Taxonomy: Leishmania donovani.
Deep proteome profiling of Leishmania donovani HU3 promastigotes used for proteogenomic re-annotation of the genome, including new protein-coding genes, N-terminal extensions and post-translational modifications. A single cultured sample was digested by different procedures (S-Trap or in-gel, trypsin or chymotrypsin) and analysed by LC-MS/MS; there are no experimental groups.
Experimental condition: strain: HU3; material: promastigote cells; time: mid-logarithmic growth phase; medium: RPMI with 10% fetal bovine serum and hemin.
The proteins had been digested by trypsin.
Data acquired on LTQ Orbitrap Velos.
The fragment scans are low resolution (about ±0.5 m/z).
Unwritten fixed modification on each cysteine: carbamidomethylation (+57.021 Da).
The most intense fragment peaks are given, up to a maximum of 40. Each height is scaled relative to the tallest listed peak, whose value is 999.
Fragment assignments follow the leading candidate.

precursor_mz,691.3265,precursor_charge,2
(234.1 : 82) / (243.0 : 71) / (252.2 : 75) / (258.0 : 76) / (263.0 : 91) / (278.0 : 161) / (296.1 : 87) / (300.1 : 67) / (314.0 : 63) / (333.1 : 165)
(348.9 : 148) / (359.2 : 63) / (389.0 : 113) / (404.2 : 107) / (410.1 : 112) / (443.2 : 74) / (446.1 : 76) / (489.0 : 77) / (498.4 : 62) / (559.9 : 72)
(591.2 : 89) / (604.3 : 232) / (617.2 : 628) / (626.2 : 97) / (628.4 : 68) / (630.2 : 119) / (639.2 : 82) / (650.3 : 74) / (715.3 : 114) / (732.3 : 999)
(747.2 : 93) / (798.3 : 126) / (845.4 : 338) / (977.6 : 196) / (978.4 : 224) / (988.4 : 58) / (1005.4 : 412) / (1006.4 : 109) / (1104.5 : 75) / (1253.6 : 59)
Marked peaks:
732.3	y6
617.2	y5
1005.4	y8
845.4	y7
978.4	b9
278.0	b3
715.3	y6-NH3
1006.4	y8 M+1
404.2	y3
747.2	b7-H2O
1104.5	y9
650.3	b6
359.2	b4-H2O
988.4	y8-NH3
Candidate: GGYVCIN(deam)GRPCK (99%)
Mods: deamidation on N7
Matched intensity: 57%
Bond coverage: 6 of 11
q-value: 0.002
Observed mass: 1380.638 Da